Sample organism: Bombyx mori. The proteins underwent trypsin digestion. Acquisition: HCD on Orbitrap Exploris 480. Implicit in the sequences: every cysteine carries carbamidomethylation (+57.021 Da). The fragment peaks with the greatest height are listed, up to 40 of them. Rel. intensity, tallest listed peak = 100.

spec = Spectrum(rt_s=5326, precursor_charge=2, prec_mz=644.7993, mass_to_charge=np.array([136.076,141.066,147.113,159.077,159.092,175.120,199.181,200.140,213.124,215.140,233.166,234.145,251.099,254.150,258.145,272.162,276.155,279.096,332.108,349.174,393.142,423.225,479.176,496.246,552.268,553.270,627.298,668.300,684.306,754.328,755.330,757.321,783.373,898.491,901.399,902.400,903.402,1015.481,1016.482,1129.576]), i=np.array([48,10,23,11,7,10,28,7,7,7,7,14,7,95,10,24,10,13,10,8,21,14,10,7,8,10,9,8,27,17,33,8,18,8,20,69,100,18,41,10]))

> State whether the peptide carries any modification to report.
No, nothing to report.

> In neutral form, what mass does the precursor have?
Using (m/z − 1.00728) × 2, the mass is 1287.584 Da.

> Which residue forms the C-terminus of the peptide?
Lysine, written K.

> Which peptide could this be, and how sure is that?
YDNLVGMFDSK
Est. probability: 0.99

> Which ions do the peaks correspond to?
136.076 (immonium Y); 147.113 (y1); 234.145 (y2); 279.096 (b2); 349.174 (y3); 393.142 (b3); 496.246 (y4); 684.306 (y6); 783.373 (y7)

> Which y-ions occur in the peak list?
y1, y2, y3, y4, y6 and y7.

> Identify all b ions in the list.
b2 and b3.

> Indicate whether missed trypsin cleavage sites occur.
None.